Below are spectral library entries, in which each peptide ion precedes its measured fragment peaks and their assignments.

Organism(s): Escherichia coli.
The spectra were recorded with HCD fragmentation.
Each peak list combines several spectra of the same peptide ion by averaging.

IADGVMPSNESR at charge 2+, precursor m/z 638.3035
129.10 / 19; 130.09 / 6; 133.04 / 10;
136.08 / 6; 140.07 / 5; 141.10 / 4;
147.11 / 10; 157.13 / 19 a2; 175.12 / 13 y1;
185.09 / 7 internal PS; 185.13 / 14 b2; 186.12 / 6;
195.08 / 7; 204.13 / 26; 213.09 / 4;
216.10 / 12; 226.12 / 5; 233.13 / 9;
239.18 / 6; 244.13 / 6; 247.11 / 5;
261.12 / 4; 262.15 / 11 y2; 270.11 / 5;
272.12 / 17 internal DGV; 275.08 / 5; 297.16 / 11;
299.14 / 9 internal PSN; 300.16 / 7 b3; 313.15 / 5;
315.17 / 12; 317.14 / 5; 317.22 / 14;
325.15 / 6; 331.14 / 5; 341.15 / 5;
343.16 / 15 internal ADGV; 345.16 / 6 y6++; 357.18 / 7 b4;
416.29 / 6; 428.25 / 12 a5; 456.25 / 5 b5;
502.21 / 5; 533.25 / 9; 544.34 / 6;
551.25 / 5; 592.27 / 5 y5; 643.41 / 5;
672.30 / 6 y6-NH3; 689.32 / 100 y6; 714.30 / 6;
757.46 / 6; 779.35 / 6; 797.36 / 8;
803.34 / 4 y7-NH3; 820.36 / 75 y7; 834.47 / 5;
848.48 / 5; 917.49 / 9; 919.43 / 8 y8;
976.45 / 22 y9; 1045.54 / 5; 1091.48 / 27 y10;
1162.51 / 10 y11
How sure: 99%

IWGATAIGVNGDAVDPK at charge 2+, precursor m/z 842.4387
120.08 / 8; 129.10 / 18 y1-H2O; 130.07 / 10;
130.09 / 6 y1-NH3; 132.08 / 7; 136.06 / 100;
136.08 / 23; 141.10 / 52; 147.11 / 14 y1;
152.06 / 14; 159.09 / 19 imm. W; 175.12 / 9;
187.09 / 9; 201.12 / 5; 212.10 / 6 internal GAT-H2O;
226.16 / 10 y2-H2O; 228.13 / 5; 230.11 / 8 internal GAT;
240.13 / 10; 242.15 / 5 internal AIG; 244.11 / 9 internal WG;
244.17 / 77 y2; 261.13 / 11; 272.18 / 34 a2;
283.14 / 14; 300.17 / 28 b2; 301.15 / 13 internal GATA;
312.05 / 9; 315.15 / 14 internal WGA; 330.06 / 20;
357.19 / 34 b3; 359.19 / 11 y3; 396.22 / 7;
398.18 / 12; 410.03 / 9; 428.04 / 31;
428.23 / 8 b4; 469.22 / 7; 487.23 / 10;
508.00 / 24; 511.27 / 9 b5-H2O; 514.23 / 6;
529.30 / 12 y5; 555.29 / 7; 572.23 / 15;
572.32 / 9 a6; 582.30 / 14 b6-H2O; 600.31 / 18 b6;
613.29 / 6; 671.30 / 6; 701.35 / 8 y7;
728.32 / 28; 793.39 / 9; 815.39 / 17 y8;
912.44 / 10; 914.46 / 9 y9; 945.47 / 19;
971.48 / 54 y10; 1013.49 / 8; 1084.56 / 23 y11;
1141.55 / 9; 1155.60 / 12; 1256.65 / 13 y13;
1384.71 / 17 y15
How sure: 99%